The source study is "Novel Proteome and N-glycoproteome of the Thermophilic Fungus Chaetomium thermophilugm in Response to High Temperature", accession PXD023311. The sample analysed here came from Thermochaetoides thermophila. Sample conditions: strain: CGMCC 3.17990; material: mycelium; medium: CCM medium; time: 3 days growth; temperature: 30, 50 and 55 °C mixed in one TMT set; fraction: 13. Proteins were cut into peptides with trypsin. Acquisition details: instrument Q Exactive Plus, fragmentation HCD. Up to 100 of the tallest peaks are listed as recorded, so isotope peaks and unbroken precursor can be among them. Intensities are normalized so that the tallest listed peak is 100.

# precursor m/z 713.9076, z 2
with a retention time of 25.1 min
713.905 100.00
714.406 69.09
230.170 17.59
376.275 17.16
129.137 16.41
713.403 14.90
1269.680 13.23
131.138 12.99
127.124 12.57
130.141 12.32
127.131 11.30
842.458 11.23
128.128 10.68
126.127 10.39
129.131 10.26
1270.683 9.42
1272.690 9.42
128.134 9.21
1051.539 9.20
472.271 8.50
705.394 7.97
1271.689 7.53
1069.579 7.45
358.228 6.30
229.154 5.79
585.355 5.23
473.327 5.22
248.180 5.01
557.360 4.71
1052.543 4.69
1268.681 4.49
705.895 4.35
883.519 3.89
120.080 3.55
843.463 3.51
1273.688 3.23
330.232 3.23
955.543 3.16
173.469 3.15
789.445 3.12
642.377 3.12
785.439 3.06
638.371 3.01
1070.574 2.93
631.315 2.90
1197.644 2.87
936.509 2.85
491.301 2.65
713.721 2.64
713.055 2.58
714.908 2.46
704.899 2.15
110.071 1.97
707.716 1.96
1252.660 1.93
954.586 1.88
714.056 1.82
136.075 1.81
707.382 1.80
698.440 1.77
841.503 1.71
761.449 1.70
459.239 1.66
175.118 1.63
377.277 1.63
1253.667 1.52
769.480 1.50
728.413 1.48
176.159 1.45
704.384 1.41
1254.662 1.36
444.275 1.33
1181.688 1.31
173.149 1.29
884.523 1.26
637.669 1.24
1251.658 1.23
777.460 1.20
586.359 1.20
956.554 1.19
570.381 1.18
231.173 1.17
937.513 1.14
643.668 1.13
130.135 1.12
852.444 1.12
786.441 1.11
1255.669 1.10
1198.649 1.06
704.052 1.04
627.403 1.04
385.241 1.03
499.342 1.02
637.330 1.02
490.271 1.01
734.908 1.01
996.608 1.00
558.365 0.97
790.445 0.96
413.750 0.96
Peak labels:
376.275	y1
491.301	y2
638.371	y3
785.439	y4
842.458	y5
955.543	y6
1069.579	y7
358.228	b1
472.271	b2
585.355	b3
642.377	b4
789.445	b5
936.509	b6
1051.539	b7
330.232	a1
444.275	a2
557.360	a3
761.449	a5
704.899	precursor-H2O++
705.394	precursor-NH3++
713.905	precursor++
120.080	imm(F)
230.170	cleaved tag
126.127	reporter ion
127.124	reporter ion
127.131	reporter ion
128.128	reporter ion
128.134	reporter ion
129.131	reporter ion
129.137	reporter ion
130.135	reporter ion
130.141	reporter ion
131.138	reporter ion
231.173	cleaved tag 13C
377.277	y1 13C
558.365	a3 13C
586.359	b3 13C
705.895	precursor-NH3++ 13C
714.406	precursor++ 13C
714.908	precursor++ 13C2
786.441	y4 13C
790.445	b5 13C
843.463	y5 13C
937.513	b6 13C
956.554	y6 13C
1052.543	b7 13C
1070.574	y7 13C
Possible identities: {"[TMT6plex]-QNIGFFDK[TMT6plex]": "very strong"}
Elemental formula: C61[13C]8H105N13[15N]2O17
Calculated monoisotopic mass: 1425.8022 Da
Matched intensity: 75%
Source protein: Mating factor A secretion protein STE6-like protein (CTHT_0025690, G0S617)
Location: 204-211
Organism: Chaetomium thermophilum
Precursor neutral mass: 1425.801 Da
Residues the ladder does not order: none